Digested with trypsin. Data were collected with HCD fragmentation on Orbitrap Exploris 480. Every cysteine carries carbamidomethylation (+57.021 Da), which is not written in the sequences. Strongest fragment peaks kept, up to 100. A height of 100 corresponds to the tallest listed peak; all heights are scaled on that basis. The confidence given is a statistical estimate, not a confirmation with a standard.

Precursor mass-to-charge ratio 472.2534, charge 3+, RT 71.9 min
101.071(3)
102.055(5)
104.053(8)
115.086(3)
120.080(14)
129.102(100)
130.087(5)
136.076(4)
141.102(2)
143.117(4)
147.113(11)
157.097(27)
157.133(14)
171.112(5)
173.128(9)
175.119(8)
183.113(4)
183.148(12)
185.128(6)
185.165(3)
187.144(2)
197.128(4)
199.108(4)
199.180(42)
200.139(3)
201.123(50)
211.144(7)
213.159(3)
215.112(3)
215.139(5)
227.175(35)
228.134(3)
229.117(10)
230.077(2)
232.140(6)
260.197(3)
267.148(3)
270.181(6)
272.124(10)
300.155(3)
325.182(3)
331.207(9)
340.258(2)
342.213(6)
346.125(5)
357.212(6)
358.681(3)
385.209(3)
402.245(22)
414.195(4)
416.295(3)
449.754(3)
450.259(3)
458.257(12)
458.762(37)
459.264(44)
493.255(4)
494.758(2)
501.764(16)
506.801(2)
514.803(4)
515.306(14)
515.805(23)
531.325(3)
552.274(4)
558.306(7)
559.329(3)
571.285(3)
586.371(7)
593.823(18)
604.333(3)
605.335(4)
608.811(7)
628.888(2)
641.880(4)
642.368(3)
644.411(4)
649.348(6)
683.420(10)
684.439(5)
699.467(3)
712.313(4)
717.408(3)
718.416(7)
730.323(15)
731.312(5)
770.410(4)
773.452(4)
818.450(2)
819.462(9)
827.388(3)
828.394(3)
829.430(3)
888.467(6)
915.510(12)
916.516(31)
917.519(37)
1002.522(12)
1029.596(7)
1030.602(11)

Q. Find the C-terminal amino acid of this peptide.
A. Arginine (R)

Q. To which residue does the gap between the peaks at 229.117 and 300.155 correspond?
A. Here the gap is 71.038, a match for alanine (A) with its residue mass of 71.037.

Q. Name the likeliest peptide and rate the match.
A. DLAINDEIDKLR
Certainty: very high

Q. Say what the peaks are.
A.
201.123: a2
593.823: y10²⁺
501.764: y8²⁺
1002.522: y8
229.117: b2
175.119: y1
558.306: y9²⁺
102.055: imm E
773.452: y6
644.411: y5
493.255: y8-NH3²⁺
531.325: y4
200.139: y3-NH3²⁺
416.295: y3
300.155: b3
Further peaks fit a co-eluting peptide: VGDITEDPIAAVGR/3 at m/z 471.58, with b2 157.097, y2 232.140, b3 272.124, y3 331.207, b4 385.209, y4 402.245, y7 683.420, b7 730.323